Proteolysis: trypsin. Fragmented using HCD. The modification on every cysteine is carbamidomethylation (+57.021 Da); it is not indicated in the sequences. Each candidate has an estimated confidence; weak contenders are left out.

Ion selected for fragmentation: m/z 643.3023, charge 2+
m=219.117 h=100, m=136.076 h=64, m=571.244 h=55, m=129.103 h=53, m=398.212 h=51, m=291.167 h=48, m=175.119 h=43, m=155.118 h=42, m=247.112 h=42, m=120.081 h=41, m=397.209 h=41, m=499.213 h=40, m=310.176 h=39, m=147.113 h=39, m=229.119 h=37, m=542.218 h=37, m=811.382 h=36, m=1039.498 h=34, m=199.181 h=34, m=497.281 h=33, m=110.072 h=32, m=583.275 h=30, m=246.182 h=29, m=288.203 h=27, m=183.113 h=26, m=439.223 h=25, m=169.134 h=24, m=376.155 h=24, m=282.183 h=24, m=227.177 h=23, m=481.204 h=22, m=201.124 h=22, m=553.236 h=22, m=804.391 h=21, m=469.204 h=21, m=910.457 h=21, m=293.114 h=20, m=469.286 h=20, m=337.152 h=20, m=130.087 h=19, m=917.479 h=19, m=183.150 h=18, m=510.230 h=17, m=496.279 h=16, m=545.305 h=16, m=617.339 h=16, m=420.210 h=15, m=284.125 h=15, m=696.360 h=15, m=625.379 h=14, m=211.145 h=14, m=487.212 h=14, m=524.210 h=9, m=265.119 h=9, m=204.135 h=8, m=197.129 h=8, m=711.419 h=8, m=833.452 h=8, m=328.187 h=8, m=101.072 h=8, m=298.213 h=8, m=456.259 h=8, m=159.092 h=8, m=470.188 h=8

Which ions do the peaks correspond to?
147.113 y1 +K
204.135 y2 +G
291.167 y3 +S
420.210 y4 +E
583.275 y5 +Y
696.360 y6 +I
811.382 y7 +D
910.457 y8 +V
1039.498 y9 +E
247.112 b2 +M(+15.99)V
376.155 b3 +E
129.103 y1-18
130.087 y1-17
183.113 b2-64
219.117 a2
310.176 int. VEV-18
328.187 int. VEV
136.076 immonium Y

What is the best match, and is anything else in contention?
M(+15.99)VEVDIYESGK 99%